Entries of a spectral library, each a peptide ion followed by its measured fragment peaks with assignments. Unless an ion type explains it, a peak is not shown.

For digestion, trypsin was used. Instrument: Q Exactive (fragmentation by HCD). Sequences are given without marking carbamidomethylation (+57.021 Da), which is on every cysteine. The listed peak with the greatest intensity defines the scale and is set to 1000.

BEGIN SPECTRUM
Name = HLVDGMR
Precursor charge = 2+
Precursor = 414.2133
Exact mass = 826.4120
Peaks
mz=104.053 int=42 [immonium M]
mz=110.072 int=1000 [immonium H]
mz=112.087 int=32 [immonium R-17]
mz=158.092 int=48 [y1-17]
mz=175.119 int=180 [y1]
mz=223.155 int=457 [a2]
mz=251.150 int=282 [b2]
mz=272.125 int=24 [int(VDG)]
mz=289.135 int=24 [y2-17]
mz=332.207 int=60 [b3-18]
mz=346.153 int=31 [y3-17]
mz=363.181 int=465 [y3]
mz=405.212 int=35 [prec-18^2]
mz=461.181 int=51 [y4-17]
mz=465.249 int=26 [b4]
mz=478.208 int=101 [y4]
mz=577.277 int=455 [y5]
mz=690.360 int=429 [y6]
END SPECTRUM
Confidence: 0.99

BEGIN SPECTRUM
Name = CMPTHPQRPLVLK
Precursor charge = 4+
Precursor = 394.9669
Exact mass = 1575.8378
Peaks
mz=104.054 int=106 [immonium M]
mz=110.072 int=1000 [immonium H]
mz=129.102 int=510 [y1-18]
mz=130.087 int=465 [y1-17]
mz=133.043 int=272 [a1]
mz=147.113 int=495 [y1]
mz=239.115 int=248 [int(TH)]
mz=260.197 int=280 [y2]
mz=264.083 int=275 [a2]
mz=292.078 int=118 [b2]
mz=363.229 int=86 [y9^3]
mz=382.219 int=90 [int(PQR)]
mz=429.262 int=181 [y11^3]
mz=475.811 int=638 [y8^2]
mz=544.338 int=188 [y9^2]
mz=592.359 int=101 [int(PQRPL)]
mz=594.867 int=98 [y10^2]
mz=643.393 int=112 [y11^2]
mz=691.424 int=284 [int(PQRPLV)]
mz=950.612 int=446 [y8]
END SPECTRUM
Confidence: 0.99